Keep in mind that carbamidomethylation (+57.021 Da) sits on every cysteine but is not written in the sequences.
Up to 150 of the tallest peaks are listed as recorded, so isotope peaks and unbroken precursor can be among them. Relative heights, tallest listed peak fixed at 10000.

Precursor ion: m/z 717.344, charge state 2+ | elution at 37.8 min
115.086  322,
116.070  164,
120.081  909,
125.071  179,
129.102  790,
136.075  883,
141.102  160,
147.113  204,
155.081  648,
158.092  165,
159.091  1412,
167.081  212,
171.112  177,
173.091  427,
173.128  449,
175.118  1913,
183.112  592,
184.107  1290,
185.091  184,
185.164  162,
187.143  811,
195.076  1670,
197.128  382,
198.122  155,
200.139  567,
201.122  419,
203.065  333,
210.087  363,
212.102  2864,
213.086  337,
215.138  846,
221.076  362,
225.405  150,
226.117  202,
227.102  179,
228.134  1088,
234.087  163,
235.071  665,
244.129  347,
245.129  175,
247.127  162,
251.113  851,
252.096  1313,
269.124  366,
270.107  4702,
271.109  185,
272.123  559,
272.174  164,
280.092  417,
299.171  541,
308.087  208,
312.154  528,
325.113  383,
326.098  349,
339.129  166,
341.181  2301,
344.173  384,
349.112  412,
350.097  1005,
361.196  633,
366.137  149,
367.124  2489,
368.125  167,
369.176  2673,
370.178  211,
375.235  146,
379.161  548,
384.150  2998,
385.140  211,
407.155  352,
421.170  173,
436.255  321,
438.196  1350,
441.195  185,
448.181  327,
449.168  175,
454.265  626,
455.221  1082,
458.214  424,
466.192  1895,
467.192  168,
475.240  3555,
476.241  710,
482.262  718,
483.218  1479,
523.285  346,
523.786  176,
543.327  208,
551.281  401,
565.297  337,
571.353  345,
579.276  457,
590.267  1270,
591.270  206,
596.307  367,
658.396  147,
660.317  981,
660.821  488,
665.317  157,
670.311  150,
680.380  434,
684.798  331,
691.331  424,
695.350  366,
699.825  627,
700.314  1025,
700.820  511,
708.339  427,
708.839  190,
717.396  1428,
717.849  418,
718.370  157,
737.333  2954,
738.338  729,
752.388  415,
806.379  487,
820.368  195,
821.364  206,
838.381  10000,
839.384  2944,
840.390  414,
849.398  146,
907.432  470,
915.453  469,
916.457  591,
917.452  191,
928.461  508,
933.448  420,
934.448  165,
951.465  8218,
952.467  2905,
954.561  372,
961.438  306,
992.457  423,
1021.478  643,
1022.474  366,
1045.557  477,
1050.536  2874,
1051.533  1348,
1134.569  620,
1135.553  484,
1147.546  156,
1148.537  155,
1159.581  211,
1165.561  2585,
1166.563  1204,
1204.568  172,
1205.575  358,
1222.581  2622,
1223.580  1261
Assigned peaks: y1 +R = 175.118 | y2 +W = 361.196 | y3 +N = 475.240 | y4 +D = 590.267 | y5 +F = 737.333 | y6 +T = 838.381 | y7 +I = 951.465 | y8 +V = 1050.536 | y9 +D = 1165.561 | y10 +G = 1222.581 | y11++ +P = 660.317 | b2 +NP = 212.102 | b3 +G = 269.124 | b4 +D = 384.150 | b5 +V = 483.218 | b6 +I = 596.307 | y1-NH3 = 158.092 | y2-NH3 = 344.173 | y3-NH3 = 458.214 | y6-H2O = 820.368 | y7-H2O = 933.448 | y9-H2O = 1147.546 | y10-H2O = 1204.568 | b2-NH3 = 195.076 | b3-H2O = 251.113 | b3-NH3 = 252.096 | b4-H2O = 366.137 | b4-NH3 = 367.124 | b5-NH3 = 466.192 | b6-NH3 = 579.276 | a2 = 184.107 | a5 = 455.221 | parent-H2O++ = 708.339 | int PG = 155.081 | int IT-CO = 187.143 | int IT-H2O = 197.128 | int IT = 215.138 | int PGD = 270.107 | int GDV = 272.123 | int PGDV = 369.176 | int PGDVI = 482.262 | Imm-F = 120.081 | Imm-W = 159.091 | int PGD 13C = 271.109 | b4-NH3 13C = 368.125 | int PGDV 13C = 370.178 | b5-NH3 13C = 467.192 | y3 13C = 476.241 | y4 13C = 591.270 | y11++ 13C = 660.821 | parent-H2O++ 13C = 708.839 | y5 13C = 738.338 | y6-H2O 13C = 821.364 | y6 13C = 839.384 | y6 13C2 = 840.390 | y7-H2O 13C = 934.448 | y7 13C = 952.467 | y8 13C = 1051.533 | y9 13C = 1166.563 | y10 13C = 1223.580
Possible peptides:
1) NPGDVITFDNWR [99%]
PTMs: none
Elemental formula: C64H92N18O20
Monoisotopic mass: 1432.6735 Da
Intensity explained: 70%
Cleavages seen: 11 of 11
Source protein: Gamma-butyrobetaine dioxygenase (BBOX1, O75936)
Protein's organism: Homo sapiens
Measured neutral mass: 1432.673 Da
Order not fixed by the main ion series: none

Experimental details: Sample origin: Homo sapiens. Experimental condition: material: urine; clinical group: healthy; extract: protein fraction (ultrafiltration retentate, digested); fraction: fraction 3-5; method: LC-MS/MS, Q Exactive. Peptide fragmentation: HCD.